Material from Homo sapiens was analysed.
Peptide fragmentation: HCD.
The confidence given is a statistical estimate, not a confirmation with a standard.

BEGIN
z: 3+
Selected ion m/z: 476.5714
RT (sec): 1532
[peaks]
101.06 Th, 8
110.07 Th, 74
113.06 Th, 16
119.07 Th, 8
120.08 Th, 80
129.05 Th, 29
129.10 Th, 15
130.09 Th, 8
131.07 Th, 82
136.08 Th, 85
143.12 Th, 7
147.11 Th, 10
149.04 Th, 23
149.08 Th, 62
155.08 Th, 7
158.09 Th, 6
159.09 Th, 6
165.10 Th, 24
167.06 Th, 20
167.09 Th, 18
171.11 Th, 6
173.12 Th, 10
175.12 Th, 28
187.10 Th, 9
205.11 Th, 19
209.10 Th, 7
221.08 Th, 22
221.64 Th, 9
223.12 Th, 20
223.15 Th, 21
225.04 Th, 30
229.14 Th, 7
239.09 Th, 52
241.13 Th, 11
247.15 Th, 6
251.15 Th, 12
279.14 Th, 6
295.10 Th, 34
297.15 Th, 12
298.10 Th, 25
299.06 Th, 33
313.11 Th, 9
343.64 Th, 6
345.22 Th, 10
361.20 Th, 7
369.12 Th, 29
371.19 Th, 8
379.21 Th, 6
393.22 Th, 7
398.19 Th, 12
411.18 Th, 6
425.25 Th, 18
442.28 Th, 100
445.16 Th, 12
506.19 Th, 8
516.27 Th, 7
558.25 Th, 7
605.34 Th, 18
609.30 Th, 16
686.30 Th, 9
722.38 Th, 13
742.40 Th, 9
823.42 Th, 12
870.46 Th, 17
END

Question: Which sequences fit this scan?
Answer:
#1 FC[+57.0215]HIQHYPGIR - 0.99

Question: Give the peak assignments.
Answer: 110.07: imm. H, 120.08: imm. F, 136.08: imm. Y, 158.09: y1-NH3, 173.12: y3²⁺, 175.12: y1, 221.64: y4²⁺, 345.22: y3, 379.21: int(HIQ), 411.18: int(C[+57.0215]HI), 425.25: y4-NH3, 442.28: y4, 445.16: b3, 516.27: int(HIQH), 558.25: b4, 605.34: y5, 686.30: b5, 742.40: y6, 870.46: y7

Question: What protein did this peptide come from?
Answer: Eukaryotic translation elongation factor 1 epsilon-1 (EEF1E1, O43324), residues 146 to 156.

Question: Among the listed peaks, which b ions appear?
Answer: b3, b4 and b5.

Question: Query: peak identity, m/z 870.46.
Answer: m/z 870.46, ion y7, the last 7 residues (QHYPGIR), charge 1+.

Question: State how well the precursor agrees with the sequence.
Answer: theoretical_mz=476.5716; error=-0.3 ppm.